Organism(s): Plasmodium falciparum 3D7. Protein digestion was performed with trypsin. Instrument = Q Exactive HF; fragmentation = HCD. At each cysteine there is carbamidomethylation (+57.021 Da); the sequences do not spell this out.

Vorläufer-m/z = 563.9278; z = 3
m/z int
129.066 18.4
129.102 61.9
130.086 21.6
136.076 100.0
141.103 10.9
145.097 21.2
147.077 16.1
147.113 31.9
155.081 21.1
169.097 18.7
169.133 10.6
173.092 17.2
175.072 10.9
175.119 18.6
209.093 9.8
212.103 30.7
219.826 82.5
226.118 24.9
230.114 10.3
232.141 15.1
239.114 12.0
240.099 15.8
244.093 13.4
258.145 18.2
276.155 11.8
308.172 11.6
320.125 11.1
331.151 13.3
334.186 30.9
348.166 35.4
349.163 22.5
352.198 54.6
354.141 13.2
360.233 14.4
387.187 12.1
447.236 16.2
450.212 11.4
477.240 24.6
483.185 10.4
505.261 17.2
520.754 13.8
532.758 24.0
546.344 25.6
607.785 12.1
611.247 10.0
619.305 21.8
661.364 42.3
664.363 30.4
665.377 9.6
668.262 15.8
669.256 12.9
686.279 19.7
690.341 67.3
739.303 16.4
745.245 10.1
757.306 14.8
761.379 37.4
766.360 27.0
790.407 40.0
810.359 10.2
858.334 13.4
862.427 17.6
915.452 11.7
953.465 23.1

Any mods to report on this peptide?
Negative.

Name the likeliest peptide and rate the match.
QQNEEGAATAANTQEK, probability 0.99

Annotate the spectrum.
129.10 -> y1-H2O, 130.09 -> y1-NH3, 147.11 -> y1, 239.11 -> b2-H2O, 240.10 -> b2-NH3, 258.15 -> y2-H2O, 276.16 -> y2, 354.14 -> b3-NH3, 387.19 -> y3-NH3, 483.19 -> b4-NH3, 505.26 -> y4, 611.25 -> b5-H2O, 619.31 -> y5, 668.26 -> b6-H2O, 686.28 -> b6, 690.34 -> y6, 739.30 -> b7-H2O, 757.31 -> b7, 761.38 -> y7, 862.43 -> y8, 915.45 -> y9-H2O